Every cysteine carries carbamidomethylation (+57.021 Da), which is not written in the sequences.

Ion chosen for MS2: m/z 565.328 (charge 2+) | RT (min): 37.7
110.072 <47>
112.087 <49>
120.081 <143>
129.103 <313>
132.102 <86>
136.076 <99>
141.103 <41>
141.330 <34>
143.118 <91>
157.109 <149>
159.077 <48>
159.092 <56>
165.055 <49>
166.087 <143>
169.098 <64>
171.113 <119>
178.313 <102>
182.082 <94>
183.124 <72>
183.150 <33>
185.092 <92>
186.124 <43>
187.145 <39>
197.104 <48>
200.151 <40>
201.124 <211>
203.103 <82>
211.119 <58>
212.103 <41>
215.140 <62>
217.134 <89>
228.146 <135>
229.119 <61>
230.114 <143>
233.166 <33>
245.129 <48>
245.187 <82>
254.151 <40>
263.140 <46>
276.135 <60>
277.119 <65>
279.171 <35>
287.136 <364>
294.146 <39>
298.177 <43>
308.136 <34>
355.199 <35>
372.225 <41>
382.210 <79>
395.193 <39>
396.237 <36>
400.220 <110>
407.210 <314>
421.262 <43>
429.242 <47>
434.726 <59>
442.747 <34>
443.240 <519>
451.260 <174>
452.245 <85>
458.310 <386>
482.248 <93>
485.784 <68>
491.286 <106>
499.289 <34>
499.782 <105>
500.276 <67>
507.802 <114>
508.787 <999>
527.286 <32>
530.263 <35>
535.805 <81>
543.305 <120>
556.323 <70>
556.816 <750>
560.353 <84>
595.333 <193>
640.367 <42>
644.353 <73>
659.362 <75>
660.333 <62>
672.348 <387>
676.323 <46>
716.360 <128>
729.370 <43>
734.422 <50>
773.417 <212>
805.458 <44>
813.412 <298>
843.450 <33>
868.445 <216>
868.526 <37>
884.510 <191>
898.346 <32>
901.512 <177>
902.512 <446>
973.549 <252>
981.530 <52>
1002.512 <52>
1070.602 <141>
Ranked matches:
* RAPAFEGRIL [firm, 99%]
Modified residues: none; Elemental formula: C51H84N16O13; Calculated mass: 1128.6404 Da; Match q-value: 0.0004; Organism: Homo sapiens; Peptide ends: one end was not made by the enzyme
Interpreted peaks: y1 at 132.102; y2 at 245.187; y4 at 458.310; y6 at 734.422; y7 at 805.458; y8 at 902.512; y9 at 973.549; b2 at 228.146; b4 at 396.237; b5 at 543.305; b6 at 672.348; b7 at 729.370; b8^2 at 443.240; b9^2 at 499.782; y8-H2O at 884.510; b2-NH3 at 211.119; b8-NH3 at 868.445; b8-NH3^2 at 434.726; b9-NH3 at 981.530; a2 at 200.151; a6 at 644.353; precursor-H2O^2 at 556.323; precursor-NH3^2 at 556.816; R-NH3 immonium at 112.087; F immonium at 120.081

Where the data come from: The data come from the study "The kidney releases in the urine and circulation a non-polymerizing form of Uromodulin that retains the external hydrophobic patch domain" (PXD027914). The material is from Homo sapiens. Conditions of this sample: method: Orbitrap Fusion Lumos, chymotrypsin digest, EThcD. Protein digestion was performed with chymotrypsin. Fragmentation mode: HCD.